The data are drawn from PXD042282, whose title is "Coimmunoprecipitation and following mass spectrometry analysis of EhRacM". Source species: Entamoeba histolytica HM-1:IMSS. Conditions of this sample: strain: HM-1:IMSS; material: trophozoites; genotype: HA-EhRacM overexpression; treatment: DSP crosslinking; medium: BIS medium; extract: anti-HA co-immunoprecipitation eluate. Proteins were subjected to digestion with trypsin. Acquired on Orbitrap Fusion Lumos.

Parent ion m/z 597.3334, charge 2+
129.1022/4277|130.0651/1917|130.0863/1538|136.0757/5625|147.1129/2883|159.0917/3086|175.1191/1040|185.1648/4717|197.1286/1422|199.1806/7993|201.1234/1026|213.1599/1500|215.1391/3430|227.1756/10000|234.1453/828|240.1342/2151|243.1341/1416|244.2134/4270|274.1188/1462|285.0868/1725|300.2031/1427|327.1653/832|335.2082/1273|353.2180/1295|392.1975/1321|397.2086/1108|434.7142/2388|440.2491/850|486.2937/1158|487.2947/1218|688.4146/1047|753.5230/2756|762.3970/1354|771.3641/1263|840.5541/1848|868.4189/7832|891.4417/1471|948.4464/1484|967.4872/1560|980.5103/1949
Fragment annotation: y1-H2O at 129.10; y1-NH3 at 130.09; imm(Y) at 136.08; y1 at 147.11; imm(W) at 159.09; internal LV-CO at 185.16; internal VP at 197.13; a2 at 199.18; internal LV at 213.16; b2 at 227.18; y2 at 234.15; y3 at 397.21; y7²⁺ at 434.71; y6 at 771.36; y7 at 868.42; y8 at 967.49
Peptide: LLVPSTWYSK
Match confidence: very strong
Formula: C58H88N12O15
Error: +2.5 ppm
Matched intensity: 59%
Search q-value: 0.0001
Residues whose order the peaks leave open: S5-W7